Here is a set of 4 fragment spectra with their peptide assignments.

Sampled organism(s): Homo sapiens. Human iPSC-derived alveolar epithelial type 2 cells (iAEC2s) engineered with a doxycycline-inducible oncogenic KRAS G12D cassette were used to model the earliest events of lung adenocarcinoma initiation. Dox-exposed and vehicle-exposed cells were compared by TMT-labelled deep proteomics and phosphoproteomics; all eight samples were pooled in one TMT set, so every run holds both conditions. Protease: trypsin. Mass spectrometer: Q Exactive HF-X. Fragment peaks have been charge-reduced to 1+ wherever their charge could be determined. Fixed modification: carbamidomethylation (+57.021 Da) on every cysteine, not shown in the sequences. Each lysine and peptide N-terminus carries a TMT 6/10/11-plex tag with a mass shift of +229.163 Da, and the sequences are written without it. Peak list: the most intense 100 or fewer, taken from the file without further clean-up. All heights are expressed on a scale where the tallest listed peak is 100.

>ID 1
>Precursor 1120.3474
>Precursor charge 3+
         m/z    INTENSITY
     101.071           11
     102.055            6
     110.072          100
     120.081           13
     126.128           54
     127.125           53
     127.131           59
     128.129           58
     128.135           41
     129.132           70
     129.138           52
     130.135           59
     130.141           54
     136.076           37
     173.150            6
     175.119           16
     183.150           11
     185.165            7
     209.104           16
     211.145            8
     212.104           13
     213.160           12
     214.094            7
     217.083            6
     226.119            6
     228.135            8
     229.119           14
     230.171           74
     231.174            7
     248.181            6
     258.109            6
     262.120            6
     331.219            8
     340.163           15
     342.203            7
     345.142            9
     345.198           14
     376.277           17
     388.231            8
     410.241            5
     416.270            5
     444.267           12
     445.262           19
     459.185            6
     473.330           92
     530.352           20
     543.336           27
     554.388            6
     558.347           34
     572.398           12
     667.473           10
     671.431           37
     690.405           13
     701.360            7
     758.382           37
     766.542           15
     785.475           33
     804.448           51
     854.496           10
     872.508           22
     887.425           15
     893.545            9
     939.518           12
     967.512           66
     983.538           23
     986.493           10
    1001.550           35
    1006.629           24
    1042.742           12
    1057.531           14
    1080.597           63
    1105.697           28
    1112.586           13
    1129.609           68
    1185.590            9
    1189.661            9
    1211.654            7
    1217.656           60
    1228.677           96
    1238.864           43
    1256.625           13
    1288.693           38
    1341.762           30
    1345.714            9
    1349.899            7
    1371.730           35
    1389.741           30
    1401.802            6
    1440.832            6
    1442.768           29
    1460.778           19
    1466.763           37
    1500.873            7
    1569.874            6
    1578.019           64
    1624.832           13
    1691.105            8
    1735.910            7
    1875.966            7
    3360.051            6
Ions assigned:
1228.677 → b9
473.330 → y2
230.171 → tag ion
129.132 → reporter
1129.609 → b8
1578.019 → y10
127.131 → reporter
130.135 → reporter
128.129 → reporter
130.141 → reporter
126.128 → reporter
127.125 → reporter
129.138 → reporter
1238.864 → y7
128.135 → reporter
671.431 → b4
1001.550 → b7
558.347 → b3
785.475 → b5
1341.762 → b10
983.538 → b7-H2O
872.508 → b6
530.352 → a3
445.262 → b2
376.277 → y1
340.163 → int(PNQ)
766.542 → int(PVKLV)
1112.586 → b8-NH3
572.398 → y3
1042.742 → y5
101.071 → immonium Q
854.496 → b6-H2O
667.473 → y4-H2O
893.545 → int(PNQPVK)
345.142 → int(SEQ)
331.219 → b1
1691.105 → y11
1349.899 → y8-NH3
1211.654 → b9-NH3
342.203 → int(IVE)
231.174 → tag ion iso1
1440.832 → b11
554.388 → y3-H2O
1569.874 → b12
459.185 → int(NSEQ)
102.055 → immonium E
First choice: TNILNSEQVIVEVLPNQPVKLVPK
Posterior probability: 99%

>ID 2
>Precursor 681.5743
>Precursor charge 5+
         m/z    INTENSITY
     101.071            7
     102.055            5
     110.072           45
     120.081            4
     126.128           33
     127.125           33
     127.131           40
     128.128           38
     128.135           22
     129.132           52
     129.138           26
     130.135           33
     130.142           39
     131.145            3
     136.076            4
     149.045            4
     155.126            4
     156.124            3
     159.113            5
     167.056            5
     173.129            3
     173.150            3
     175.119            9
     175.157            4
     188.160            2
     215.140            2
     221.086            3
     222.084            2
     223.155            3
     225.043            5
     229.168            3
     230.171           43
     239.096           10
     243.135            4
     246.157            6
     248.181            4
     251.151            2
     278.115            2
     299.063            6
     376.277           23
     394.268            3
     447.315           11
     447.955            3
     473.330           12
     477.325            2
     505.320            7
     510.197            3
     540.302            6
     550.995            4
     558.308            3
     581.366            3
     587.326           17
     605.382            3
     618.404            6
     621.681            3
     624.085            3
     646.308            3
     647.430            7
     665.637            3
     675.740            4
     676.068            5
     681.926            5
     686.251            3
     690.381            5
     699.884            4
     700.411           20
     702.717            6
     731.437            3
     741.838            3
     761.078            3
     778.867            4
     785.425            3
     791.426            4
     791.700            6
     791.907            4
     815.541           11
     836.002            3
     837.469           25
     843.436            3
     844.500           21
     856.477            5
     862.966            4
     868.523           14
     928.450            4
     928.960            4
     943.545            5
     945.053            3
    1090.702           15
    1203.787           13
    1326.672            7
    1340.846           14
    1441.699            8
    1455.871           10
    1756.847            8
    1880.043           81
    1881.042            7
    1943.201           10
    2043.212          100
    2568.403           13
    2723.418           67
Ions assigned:
129.132 → reporter
110.072 → immonium H
230.171 → tag ion
127.131 → reporter
130.142 → reporter
128.128 → reporter
126.128 → reporter
130.135 → reporter
127.125 → reporter
129.138 → reporter
837.469 → b5
376.277 → y1
128.135 → reporter
700.411 → b4
587.326 → b3
1090.702 → y5
1340.846 → y7
1203.787 → y6
1455.871 → y8
101.071 → immonium Q
540.302 → b7++
102.055 → immonium E
856.477 → y18+++
131.145 → reporter
605.382 → y3
477.325 → y2
First choice: DIELHLESSSHQETLDHIQKQTK
Posterior probability: 99%

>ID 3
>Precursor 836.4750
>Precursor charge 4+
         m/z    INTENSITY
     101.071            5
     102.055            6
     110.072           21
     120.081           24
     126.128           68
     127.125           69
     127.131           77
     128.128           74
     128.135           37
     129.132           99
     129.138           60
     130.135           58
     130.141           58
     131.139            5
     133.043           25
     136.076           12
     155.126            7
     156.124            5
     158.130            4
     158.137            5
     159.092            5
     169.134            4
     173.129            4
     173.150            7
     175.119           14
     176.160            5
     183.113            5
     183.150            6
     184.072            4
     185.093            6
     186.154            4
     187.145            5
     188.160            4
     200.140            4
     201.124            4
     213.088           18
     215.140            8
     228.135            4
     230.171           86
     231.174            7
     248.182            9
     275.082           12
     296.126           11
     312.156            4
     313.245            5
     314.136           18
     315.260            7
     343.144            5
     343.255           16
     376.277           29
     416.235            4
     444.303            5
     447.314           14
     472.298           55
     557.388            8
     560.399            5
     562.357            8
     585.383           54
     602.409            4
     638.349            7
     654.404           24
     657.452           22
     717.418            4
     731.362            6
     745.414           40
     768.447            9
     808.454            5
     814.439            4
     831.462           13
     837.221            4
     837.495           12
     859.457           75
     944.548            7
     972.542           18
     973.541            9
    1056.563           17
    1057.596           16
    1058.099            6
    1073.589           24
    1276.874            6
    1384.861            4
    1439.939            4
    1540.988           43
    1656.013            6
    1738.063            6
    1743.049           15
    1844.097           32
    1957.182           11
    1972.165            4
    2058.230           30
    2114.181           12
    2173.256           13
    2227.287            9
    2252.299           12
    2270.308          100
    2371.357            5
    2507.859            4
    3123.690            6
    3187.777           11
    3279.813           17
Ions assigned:
2270.308 → y13
129.132 → reporter
230.171 → tag ion
127.131 → reporter
859.457 → b5
128.128 → reporter
127.125 → reporter
126.128 → reporter
129.138 → reporter
130.141 → reporter
130.135 → reporter
472.298 → b2
585.383 → b3
1540.988 → y6
745.414 → b4
128.135 → reporter
1844.097 → y9
2058.230 → y11
376.277 → y1
133.043 → immonium C(cam)
1073.589 → b7
314.136 → int(TPD)
972.542 → b6
213.088 → int(PD)
1056.563 → b7-NH3
343.255 → b1
1743.049 → y8
831.462 → a5
2173.256 → y12
136.076 → immonium Y
275.082 → int(CN)
2252.299 → y13-H2O
296.126 → int(TPD-H2O)
1957.182 → y10
973.541 → b6 iso1
562.357 → y2
215.140 → int(LT)
557.388 → a3
315.260 → a1
944.548 → a6
231.174 → tag ion iso1
185.093 → int(PD-CO)
102.055 → immonium E
1656.013 → y7
1276.874 → y4
131.139 → reporter
187.145 → int(LT-CO)
444.303 → a2
2371.357 → y14
159.092 → immonium W
1439.939 → y5
228.135 → int(NL)
717.418 → a4
200.140 → int(NL-CO)
First choice: LEICNLTPDTLTSDTYKKWK
Posterior probability: 99%

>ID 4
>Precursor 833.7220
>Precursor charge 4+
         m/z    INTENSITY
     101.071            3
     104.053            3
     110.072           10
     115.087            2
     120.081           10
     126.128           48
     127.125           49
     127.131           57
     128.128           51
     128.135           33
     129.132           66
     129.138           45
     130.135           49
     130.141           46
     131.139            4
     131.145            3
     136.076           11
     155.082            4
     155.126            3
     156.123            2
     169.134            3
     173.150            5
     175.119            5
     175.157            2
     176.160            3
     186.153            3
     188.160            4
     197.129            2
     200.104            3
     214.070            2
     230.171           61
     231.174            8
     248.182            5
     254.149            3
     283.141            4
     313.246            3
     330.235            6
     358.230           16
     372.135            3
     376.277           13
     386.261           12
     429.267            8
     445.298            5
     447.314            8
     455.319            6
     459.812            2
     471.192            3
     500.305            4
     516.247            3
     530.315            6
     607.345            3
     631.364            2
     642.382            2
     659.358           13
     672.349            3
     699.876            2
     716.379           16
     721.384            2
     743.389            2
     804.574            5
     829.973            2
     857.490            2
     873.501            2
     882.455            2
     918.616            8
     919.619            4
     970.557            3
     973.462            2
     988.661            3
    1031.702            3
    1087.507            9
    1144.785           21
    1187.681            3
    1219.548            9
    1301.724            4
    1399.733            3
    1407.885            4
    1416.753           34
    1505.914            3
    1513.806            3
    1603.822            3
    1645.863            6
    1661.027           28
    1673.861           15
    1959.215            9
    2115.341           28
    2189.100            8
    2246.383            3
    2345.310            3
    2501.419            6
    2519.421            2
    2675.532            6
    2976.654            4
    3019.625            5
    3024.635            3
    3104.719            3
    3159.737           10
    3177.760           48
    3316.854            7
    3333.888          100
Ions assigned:
129.132 → reporter
230.171 → tag ion
127.131 → reporter
128.128 → reporter
130.135 → reporter
127.125 → reporter
126.128 → reporter
130.141 → reporter
129.138 → reporter
128.135 → reporter
1144.785 → y6
716.379 → b5
358.230 → b1
376.277 → y1
659.358 → b4
120.081 → immonium F
1087.507 → b8
231.174 → tag ion iso1
447.314 → y2
918.616 → y4
429.267 → b2
530.315 → b3
330.235 → a1
804.574 → y3
131.139 → reporter
919.619 → y4 iso1
131.145 → reporter
101.071 → immonium Q
254.149 → int(PGV)
104.053 → immonium M
516.247 → int(PGVFD)
372.135 → int(PCN)
1031.702 → y5
973.462 → b7
459.812 → y4++
631.364 → a4
First choice: QATEGPCNMPKPGVFDLINKAK
Posterior probability: 99%